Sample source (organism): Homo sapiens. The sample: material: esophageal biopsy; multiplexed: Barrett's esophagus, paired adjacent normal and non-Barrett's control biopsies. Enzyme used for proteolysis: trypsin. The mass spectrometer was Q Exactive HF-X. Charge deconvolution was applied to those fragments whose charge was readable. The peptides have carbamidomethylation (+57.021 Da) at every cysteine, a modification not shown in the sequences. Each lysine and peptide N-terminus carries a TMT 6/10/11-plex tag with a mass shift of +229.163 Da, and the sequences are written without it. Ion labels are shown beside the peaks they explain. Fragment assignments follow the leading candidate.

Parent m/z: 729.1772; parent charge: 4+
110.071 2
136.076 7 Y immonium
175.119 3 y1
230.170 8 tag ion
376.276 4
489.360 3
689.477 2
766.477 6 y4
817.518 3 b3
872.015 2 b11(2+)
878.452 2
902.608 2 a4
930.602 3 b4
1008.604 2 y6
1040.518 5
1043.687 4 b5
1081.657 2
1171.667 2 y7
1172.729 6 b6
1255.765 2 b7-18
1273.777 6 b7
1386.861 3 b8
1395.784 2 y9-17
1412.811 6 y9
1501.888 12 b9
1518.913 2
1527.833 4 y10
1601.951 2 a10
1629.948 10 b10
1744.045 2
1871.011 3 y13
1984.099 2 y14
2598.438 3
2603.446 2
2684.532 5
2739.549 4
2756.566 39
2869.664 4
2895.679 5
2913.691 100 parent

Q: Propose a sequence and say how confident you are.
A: TEKLLETIDQLYLEYAKR
Conf.: high, 99%

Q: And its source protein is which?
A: Alpha-actinin-1 (ACTN1, P12814), residues 500 to 517.

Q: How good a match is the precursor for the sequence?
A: Calculation gives m/z 729.1781, hence an error of -1.2 ppm.

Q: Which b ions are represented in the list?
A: b3, b4, b5, b6, b7, b8, b9, b10 and b11.

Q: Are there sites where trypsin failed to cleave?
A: 2 skipped, after K3 and K17.